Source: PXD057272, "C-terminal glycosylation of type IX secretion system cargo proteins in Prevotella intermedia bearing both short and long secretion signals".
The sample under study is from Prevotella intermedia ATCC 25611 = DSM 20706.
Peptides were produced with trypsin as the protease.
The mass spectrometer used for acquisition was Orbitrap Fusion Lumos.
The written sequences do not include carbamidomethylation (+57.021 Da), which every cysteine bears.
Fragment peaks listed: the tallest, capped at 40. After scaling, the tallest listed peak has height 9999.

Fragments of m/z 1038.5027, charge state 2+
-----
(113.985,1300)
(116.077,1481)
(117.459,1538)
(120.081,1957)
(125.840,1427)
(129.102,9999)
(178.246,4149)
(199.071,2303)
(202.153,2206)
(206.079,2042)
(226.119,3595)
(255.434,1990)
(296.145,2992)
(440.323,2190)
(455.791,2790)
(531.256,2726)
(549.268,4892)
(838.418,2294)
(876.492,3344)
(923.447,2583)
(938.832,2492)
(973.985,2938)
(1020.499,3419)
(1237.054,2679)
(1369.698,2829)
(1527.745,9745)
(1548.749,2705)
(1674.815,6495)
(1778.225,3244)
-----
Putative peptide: GTDKFGTSNYEAERPYLK
ID confidence: toss-up
Fragment ions:
imm(F) 120.08
y1-H2O+ 129.10
b5-H2O+ 531.26
b5+ 549.27
y7+ 876.49
y13+ 1527.75
y14+ 1674.82